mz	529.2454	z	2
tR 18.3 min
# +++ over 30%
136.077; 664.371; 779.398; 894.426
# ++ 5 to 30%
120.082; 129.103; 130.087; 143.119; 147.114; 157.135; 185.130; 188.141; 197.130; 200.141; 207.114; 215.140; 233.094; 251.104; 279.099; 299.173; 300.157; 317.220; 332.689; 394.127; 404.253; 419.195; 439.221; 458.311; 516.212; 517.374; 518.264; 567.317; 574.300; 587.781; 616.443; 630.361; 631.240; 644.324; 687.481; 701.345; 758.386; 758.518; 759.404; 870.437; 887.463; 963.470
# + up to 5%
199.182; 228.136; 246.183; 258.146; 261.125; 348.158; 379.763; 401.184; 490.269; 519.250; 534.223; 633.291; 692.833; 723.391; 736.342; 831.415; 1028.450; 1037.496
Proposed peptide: YDDPYSAVK
Assignment confidence: 0.99
PTMs: none
Bonds covered: 8 of 8
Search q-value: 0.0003
Source protein: UDP-glucose 6-dehydrogenase (tuaD, Q1Q302)
Cleavage: one end was not made by the enzyme
Marked peaks:
136.077  imm Y
664.371  y6
779.398  y7
894.426  y8
251.104  a2
279.099  b2
147.114  y1
129.103  y1-H2O
404.253  y4
130.087  y1-NH3
394.127  b3
567.317  y5
419.195  internal-PYSA
518.264  internal-PYSAV
332.689  y6 2+
317.220  y3
258.146  internal-SAV
348.158  internal-PYS
246.183  y2
261.125  internal-PY

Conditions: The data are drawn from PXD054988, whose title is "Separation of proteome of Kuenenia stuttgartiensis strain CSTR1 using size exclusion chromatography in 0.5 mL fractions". The sample derives from Candidatus Kuenenia stuttgartensis. Experimental condition: run type: fraction series; strain: CSTR1; material: cell extract; extract: size exclusion fraction F3 (0.5 mL); fraction: F3. Digestion: trypsin. Spectra from Orbitrap Fusion, fragmentation method HCD.